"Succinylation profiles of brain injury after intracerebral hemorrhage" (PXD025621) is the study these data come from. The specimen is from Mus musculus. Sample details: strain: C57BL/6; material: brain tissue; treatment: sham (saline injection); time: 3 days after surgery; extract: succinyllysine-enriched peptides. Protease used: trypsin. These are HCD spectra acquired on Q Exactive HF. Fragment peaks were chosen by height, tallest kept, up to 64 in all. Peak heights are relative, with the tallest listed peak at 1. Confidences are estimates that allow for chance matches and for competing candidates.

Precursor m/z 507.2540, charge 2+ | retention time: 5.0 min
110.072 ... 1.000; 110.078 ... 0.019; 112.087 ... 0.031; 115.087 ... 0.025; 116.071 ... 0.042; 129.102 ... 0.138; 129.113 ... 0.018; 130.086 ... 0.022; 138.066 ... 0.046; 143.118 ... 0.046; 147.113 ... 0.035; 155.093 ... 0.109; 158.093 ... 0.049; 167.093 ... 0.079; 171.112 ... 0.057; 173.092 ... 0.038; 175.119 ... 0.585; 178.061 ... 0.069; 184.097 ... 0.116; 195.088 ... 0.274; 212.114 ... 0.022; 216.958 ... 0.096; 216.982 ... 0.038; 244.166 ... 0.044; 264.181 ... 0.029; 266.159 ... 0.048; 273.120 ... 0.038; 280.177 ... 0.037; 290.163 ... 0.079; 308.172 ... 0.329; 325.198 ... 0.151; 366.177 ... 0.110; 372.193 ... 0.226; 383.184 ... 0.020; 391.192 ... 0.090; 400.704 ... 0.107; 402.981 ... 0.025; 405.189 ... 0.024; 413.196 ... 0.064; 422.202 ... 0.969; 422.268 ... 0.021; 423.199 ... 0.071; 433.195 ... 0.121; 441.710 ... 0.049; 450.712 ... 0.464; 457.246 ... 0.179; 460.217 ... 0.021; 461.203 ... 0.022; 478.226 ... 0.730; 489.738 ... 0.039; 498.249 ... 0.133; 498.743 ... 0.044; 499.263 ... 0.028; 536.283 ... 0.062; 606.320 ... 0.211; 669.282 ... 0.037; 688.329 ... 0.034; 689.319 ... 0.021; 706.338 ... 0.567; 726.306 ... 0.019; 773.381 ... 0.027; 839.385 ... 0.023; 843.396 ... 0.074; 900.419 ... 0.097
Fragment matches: y1 at 175.119, y3 at 391.192, y4 at 478.226, y5 at 706.338, y6 at 843.396, y6^2 at 422.202, y7 at 900.419, y7^2 at 450.712, b2 at 171.112, b3 at 308.172, b4 at 536.283, b7 at 839.385, y1-NH3 at 158.093, y2-NH3 at 273.120, y4-H2O at 460.217, y4-NH3 at 461.203, y5-H2O at 688.329, y6-H2O^2 at 413.196, y7-H2O^2 at 441.710, b3-H2O at 290.163, a2 at 143.118, a3 at 280.177, p-H2O^2 at 498.249, p-NH3^2 at 498.743, int GH-CO at 167.093, int GH at 195.088, int HK(+100.02) at 366.177, int GHK(+100.02) at 423.199, imm H at 110.072, imm R-NH3 at 112.087, imm R at 129.113
Peptide candidates:
#1 LGHK(+100.02)STDR, good
Modified residues: succinylation on K4 | Elemental formula: C41H68N14O16 | Theoretical neutral mass: 1012.4938 Da | Share of listed intensity explained: 74% | Cleavages seen: 6 of 7 | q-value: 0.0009 | Protein match: Dihydrolipoyl dehydrogenase, mitochondrial (Dld, O08749) | Protein's organism: Mus musculus | Specificity: one end was not made by the enzyme